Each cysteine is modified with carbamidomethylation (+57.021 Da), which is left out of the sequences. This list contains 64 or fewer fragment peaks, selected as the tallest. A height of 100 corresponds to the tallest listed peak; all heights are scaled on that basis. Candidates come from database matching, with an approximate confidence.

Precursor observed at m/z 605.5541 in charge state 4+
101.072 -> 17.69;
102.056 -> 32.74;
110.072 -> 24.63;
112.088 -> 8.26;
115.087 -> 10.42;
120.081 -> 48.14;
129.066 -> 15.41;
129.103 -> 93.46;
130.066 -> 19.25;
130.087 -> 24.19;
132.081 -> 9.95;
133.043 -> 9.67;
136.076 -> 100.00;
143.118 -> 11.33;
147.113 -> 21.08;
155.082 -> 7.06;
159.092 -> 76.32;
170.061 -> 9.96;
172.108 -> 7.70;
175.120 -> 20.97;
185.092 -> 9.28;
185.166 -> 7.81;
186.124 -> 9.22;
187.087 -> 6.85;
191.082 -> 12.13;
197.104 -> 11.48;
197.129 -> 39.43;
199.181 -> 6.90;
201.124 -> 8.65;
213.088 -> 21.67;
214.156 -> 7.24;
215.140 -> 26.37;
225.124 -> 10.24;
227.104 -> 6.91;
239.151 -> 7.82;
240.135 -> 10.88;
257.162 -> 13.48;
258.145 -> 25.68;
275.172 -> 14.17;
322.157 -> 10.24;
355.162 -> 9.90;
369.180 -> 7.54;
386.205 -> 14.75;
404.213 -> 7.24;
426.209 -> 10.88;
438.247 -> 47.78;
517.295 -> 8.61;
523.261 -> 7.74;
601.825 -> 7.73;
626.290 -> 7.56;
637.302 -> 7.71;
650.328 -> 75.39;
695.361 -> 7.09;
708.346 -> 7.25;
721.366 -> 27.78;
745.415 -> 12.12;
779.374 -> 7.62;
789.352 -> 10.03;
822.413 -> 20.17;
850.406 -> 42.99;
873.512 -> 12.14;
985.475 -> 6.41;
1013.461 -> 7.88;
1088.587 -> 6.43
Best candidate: ELGRPDAEYWNSQKDLLEQK (90%)
Modified residues: none
Elemental formula: C106H163N29O36
Precursor mass error: +2.4 ppm
Stretches of unproven order: E1-W10, S12-Q13, D15-L16
Peak annotations:
101.072 Q immonium
102.056 a1
112.088 R-NH3 immonium
129.103 y1-H2O
130.087 y1-NH3
136.076 Y immonium
147.113 y1
159.092 W immonium
185.092 int. PD-CO
213.088 int. PD
215.140 a2
225.124 b2-H2O
257.162 y2-H2O
258.145 y2-NH3
275.172 y2
386.205 y3-H2O
404.213 y3
426.209 int. GRPD
438.247 b4-H2O
517.295 y4
601.825 y10++
650.328 b6-H2O
721.366 b7-H2O
745.415 y6
850.406 b8-H2O
873.512 y7
1013.461 b9-H2O
1088.587 y9

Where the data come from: The sample derives from Homo sapiens. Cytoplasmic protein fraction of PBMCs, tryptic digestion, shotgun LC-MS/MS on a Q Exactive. The sample: material: peripheral blood mononuclear cells; treatment: inflammatory stimulation; extract: cytoplasmic protein fraction; method: Q Exactive, shotgun LC-MS/MS. Precursor fragmentation: HCD.